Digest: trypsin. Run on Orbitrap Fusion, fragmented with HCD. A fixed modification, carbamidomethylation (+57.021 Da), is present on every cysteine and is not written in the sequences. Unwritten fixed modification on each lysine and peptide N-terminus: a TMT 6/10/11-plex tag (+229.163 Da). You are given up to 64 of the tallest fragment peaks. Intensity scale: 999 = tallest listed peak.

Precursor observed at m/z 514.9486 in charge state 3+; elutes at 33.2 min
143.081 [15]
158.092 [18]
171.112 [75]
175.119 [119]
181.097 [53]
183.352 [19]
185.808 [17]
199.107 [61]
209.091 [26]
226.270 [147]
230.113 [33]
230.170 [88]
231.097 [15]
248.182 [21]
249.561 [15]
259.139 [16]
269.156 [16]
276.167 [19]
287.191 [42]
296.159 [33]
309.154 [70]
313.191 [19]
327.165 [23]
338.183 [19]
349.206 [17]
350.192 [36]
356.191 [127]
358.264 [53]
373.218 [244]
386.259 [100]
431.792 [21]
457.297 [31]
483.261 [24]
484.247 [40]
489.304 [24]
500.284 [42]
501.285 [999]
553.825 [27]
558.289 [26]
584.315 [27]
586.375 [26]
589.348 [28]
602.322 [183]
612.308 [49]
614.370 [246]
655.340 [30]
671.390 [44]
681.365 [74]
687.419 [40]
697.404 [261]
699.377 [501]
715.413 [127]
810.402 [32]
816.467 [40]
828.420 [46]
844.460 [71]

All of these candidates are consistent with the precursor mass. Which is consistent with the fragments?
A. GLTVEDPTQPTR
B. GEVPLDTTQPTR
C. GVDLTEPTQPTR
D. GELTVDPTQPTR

Candidate C, GVDLTEPTQPTR.

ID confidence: confident
Fragment annotation: b3 = 501.285 | y6 = 699.377 | b5-H2O = 697.404 | b4 = 614.370 | y3 = 373.218 | y5 = 602.322 | b5 = 715.413 | y3-NH3 = 356.191 | y1 = 175.119 | b2 = 386.259 | cleaved tag = 230.170 | int. PT-CO = 171.112 | y6-H2O = 681.365 | b6 = 844.460 | int. PTQ-H2O = 309.154 | int. PT = 199.107 | a2 = 358.264 | int. PT-H2O = 181.097 | y7 = 828.420 | b1 = 287.191 | a5 = 687.419 | y4-NH3 = 484.247 | a6 = 816.467 | y6^2 = 350.192 | int. TQ = 230.113 | y7-H2O = 810.402 | y5-H2O = 584.315 | a4 = 586.375 | y4-H2O = 483.261 | int. PTQ = 327.165 | y2 = 276.167 | y1-NH3 = 158.092 | y2-NH3 = 259.139 | int. TE = 231.097